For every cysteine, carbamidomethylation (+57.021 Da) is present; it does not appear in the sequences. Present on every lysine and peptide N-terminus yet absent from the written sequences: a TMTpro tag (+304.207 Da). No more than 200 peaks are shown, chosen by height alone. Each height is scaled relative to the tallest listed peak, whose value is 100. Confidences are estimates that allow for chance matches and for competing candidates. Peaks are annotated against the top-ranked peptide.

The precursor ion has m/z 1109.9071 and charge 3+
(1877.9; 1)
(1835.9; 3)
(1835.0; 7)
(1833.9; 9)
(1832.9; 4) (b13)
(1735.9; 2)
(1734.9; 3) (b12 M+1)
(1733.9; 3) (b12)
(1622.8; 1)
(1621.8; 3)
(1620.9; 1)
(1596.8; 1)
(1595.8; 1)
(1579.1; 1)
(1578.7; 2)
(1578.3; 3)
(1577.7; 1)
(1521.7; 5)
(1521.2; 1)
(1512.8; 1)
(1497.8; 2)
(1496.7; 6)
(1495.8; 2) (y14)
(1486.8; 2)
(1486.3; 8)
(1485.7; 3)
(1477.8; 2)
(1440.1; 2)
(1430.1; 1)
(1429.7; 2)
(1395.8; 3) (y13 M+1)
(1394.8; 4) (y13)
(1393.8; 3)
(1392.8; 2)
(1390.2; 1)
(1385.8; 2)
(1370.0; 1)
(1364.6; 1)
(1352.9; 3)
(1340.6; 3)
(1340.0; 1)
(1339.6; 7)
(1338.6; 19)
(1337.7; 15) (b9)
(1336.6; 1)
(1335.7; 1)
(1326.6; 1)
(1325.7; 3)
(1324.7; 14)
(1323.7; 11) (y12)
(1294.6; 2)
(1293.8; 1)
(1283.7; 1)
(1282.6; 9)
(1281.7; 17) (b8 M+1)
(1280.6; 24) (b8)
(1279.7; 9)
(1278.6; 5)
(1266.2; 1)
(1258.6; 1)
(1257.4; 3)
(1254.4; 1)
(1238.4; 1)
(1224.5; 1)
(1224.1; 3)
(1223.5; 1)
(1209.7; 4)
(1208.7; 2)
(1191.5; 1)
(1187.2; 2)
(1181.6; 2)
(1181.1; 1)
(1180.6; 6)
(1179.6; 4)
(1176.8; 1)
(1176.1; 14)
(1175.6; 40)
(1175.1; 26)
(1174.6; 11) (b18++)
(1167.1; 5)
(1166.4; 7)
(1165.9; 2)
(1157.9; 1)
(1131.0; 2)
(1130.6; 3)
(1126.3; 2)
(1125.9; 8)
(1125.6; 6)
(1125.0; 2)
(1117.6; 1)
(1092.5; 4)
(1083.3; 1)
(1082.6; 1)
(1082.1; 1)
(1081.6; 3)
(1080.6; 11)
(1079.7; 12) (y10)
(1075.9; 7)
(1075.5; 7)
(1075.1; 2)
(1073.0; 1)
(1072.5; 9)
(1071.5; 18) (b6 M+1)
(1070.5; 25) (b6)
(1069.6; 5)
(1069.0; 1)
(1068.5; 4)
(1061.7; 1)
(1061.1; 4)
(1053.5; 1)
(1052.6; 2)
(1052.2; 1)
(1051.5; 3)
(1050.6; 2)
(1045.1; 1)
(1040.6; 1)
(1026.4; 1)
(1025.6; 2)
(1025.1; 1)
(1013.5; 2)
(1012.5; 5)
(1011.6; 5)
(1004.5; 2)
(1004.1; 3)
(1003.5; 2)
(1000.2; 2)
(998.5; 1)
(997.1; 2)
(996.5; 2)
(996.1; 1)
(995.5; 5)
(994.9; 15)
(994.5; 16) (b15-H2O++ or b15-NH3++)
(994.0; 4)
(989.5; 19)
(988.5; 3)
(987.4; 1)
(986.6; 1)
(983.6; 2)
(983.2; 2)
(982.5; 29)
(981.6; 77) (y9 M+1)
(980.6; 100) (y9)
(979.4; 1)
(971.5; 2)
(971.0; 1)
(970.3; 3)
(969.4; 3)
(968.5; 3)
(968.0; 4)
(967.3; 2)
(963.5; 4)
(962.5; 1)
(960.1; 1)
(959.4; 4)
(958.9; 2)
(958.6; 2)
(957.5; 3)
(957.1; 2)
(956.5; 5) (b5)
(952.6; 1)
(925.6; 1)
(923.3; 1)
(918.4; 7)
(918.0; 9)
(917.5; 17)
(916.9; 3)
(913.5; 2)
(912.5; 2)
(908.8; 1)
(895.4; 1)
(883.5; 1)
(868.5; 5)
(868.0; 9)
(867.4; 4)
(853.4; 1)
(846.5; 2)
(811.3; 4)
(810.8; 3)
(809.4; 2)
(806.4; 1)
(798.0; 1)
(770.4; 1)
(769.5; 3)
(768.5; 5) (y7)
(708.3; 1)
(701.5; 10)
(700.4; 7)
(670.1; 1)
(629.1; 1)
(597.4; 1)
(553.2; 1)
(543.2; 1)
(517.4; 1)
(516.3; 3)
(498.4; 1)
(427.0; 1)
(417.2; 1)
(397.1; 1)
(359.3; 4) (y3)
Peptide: NCETFNPLGPWLVTADEVPDPQALALR, probability 99%
Mods: only the fixed ones
Elemental formula: C143[13C]7H232N36[15N]2O45S
Calculated monoisotopic mass: 3326.6930 Da
Bonds covered: 12 of 26
From protein: 2-hydroxyhepta-2,4-diene-1,7-dioate isomerase (KY5_3012c, A0A291Q8A1)
Residues: 178-204
Taxon: Streptomyces formicae
Neutral mass: 3326.699 Da

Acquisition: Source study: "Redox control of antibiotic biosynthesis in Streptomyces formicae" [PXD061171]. organism=Streptomyces formicae. Conditions of this sample: material: whole-cell biomass; medium: SFM agar; time: 5 days growth. enzyme=trypsin. Acquired on Orbitrap Eclipse with CID. MS2 resolution: low (0.5 m/z tolerance).